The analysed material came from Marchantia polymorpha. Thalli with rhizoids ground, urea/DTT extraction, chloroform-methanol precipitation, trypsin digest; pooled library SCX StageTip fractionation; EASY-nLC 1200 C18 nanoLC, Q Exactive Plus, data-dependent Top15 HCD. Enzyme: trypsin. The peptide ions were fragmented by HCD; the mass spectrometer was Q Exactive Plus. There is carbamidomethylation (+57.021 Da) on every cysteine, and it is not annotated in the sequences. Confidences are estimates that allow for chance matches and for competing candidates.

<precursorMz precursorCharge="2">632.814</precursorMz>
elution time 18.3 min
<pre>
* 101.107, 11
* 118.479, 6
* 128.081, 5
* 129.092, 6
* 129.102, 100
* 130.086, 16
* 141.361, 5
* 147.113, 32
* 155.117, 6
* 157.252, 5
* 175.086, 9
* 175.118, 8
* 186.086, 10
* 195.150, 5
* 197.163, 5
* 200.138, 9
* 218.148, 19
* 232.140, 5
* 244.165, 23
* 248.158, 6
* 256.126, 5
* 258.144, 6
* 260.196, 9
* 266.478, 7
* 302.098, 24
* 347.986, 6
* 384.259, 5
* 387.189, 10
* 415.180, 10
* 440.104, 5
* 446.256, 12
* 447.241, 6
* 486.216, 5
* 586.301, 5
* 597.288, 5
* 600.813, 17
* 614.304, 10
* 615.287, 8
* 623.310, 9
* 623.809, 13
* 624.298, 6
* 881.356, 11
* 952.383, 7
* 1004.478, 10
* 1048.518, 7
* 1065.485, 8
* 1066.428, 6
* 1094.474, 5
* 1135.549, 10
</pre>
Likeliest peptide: KALAATGNDM(ox)EK
Estimated confidence: highly likely
Close rivals: none close
Mods: oxidation on M10 | Bonds covered: 3 of 11 | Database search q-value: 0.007 | Protein: Elongation factor Ts, mitochondrial (EFTS, A0A176WAV9) | Position in protein: 1262-1273 | Protein's organism: Marchantia polymorpha | Measured neutral mass: 1263.613 Da | Order not fixed by the main ion series: K1-A2, L3-A4, A5-E11
Ions assigned:
mz,ion
129.102,y1-H2O
147.113,y1
600.813,p-CH4SO 2+
130.086,y1-NH3
623.809,p-H2O 2+
881.356,y8
101.107,a1
200.138,b2
1065.485,y10
624.298,p-NH3 2+
258.144,y2-H2O
384.259,b4